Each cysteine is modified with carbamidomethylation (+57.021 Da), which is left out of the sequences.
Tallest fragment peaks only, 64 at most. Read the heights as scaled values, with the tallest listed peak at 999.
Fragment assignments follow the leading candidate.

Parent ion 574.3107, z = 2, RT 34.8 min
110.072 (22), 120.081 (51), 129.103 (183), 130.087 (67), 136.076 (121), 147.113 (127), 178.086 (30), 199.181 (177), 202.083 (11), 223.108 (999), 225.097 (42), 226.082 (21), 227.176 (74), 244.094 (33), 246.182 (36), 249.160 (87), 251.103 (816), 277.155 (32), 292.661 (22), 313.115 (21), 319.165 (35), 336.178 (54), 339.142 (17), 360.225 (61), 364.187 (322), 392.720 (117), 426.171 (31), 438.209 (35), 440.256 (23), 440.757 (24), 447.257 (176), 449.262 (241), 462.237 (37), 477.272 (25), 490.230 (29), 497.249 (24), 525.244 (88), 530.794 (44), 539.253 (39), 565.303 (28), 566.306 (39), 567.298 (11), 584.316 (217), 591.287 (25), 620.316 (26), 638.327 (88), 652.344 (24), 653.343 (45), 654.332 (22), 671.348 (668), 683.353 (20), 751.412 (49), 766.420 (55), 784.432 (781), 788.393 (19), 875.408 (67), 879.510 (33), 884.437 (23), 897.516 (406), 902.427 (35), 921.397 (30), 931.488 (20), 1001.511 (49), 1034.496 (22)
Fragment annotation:
147.113	y_1+
246.182	y_2+
360.225	y_3+
447.257	y_4+
584.316	y_5+
292.661	y_5++
671.348	y_6+
336.178	y_6++
784.432	y_7+
392.720	y_7++
897.516	y_8+
449.262	y_8++
530.794	y_9++
251.103	b_2+
364.187	b_3+
477.272	b_4+
788.393	b_7+
1001.511	b_9+
129.103	y_1-H2O+
130.087	y_1-NH3+
566.306	y_5-H2O+
653.343	y_6-H2O+
766.420	y_7-H2O+
879.510	y_8-H2O+
440.256	y_8-H2O++
683.353	b_6-H2O+
223.108	a_2+
565.303	parent-H2O++
199.181	internal IL-CO
202.083	internal SN
225.097	internal SH
227.176	internal IL
249.160	internal YI-CO
277.155	internal YI
339.142	internal HSN
426.171	internal SHSN
438.209	internal HSNV
110.072	imm. H
136.076	imm. Y
440.757	y_8-H2O++ iso1
Best hit: SYILSHSNVK (confidence 99%)
Elemental formula: C51H82N14O16
Precursor error: +3.1 ppm
Matched intensity: 88%
Neutral mass: 1146.607 Da

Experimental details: The sample was sourced from Homo sapiens. Fragmentation was carried out by HCD.